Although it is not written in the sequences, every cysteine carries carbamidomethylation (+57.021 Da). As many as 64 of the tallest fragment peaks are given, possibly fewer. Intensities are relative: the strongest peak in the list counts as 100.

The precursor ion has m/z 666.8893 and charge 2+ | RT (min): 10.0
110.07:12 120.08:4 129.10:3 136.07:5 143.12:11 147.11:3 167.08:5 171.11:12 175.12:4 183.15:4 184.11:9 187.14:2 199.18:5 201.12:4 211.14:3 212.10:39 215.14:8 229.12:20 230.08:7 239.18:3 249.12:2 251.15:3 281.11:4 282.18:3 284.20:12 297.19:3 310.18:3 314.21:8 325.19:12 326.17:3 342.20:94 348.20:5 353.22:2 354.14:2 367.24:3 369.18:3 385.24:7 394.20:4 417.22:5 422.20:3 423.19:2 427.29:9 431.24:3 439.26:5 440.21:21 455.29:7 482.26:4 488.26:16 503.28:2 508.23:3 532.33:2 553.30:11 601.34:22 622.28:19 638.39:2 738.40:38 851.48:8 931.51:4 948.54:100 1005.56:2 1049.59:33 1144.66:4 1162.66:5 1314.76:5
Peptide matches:
1. GLLTPLHLAAGNR (secure, 99%)
Modifications: none | Formula: C59H101N19O16 | Calculated mass: 1331.7674 Da | Intensity explained: 48% | Bonds covered: 9 of 12 | Precursor neutral mass: 1331.764 Da
Interpreted peaks: 110.07: imm(H), 143.12: a2, 171.11: b2, 175.12: y1, 183.15: internal PL-CO, 187.14: internal LT-CO, 211.14: internal PL, 215.14: internal LT, 251.15: internal LH, 284.20: b3, 348.20: internal PLH, 367.24: b4-H2O, 385.24: b4, 417.22: y4, 488.26: y5, 532.33: internal PLHLA, 601.34: y6, 738.40: y7, 851.48: y8, 931.51: y9-NH3, 948.54: y9, 1049.59: y10, 1144.66: y11-H2O, 1162.66: y11

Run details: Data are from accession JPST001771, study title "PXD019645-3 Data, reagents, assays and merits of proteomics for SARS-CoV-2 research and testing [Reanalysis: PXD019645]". The peptides result from digestion with trypsin. Instrument used: Orbitrap Fusion Lumos.